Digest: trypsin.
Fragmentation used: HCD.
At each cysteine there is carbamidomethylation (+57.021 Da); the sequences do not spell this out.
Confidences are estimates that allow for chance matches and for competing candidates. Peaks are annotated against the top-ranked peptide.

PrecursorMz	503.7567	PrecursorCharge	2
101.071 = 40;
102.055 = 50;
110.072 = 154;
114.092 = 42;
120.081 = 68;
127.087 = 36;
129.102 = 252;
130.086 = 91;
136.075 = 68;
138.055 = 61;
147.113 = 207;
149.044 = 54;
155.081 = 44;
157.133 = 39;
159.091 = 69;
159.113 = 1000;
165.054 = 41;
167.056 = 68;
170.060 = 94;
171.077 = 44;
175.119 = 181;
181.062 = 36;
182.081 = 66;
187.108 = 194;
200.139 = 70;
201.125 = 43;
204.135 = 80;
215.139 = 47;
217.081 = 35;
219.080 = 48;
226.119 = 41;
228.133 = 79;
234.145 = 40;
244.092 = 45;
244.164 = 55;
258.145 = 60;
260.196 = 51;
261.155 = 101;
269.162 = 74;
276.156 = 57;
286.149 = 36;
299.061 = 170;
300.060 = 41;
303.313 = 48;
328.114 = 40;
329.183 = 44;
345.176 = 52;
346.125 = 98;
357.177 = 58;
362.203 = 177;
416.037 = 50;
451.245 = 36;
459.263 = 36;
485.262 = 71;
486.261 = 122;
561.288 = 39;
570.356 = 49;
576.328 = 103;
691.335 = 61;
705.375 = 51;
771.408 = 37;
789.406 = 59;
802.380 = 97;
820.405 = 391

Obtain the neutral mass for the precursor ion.
1005.499 Da, where the mass equals 2 times (m/z − 1.00728).

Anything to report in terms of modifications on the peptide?
No modification to report.

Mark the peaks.
147.113 = y1 +K, 261.155 = y2 +N, 362.203 = y3 +T, 576.328 = y5 +TI, 705.375 = y6 +E, 820.405 = y7 +D, 187.108 = b2 +SV, 129.102 = y1-H2O, 130.086 = y1-NH3, 345.176 = y3-NH3, 802.380 = y7-H2O, 159.113 = a2, 215.139 = internal-TI, 328.114 = internal-DET-H2O, 329.183 = internal-ITN, 346.125 = internal-DET, 102.055 = imm(E)

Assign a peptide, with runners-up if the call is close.
SVDETITNK
P(correct): 99%

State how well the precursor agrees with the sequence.
The calculated m/z equals 503.7562; accordingly, the error equals +1.0 ppm.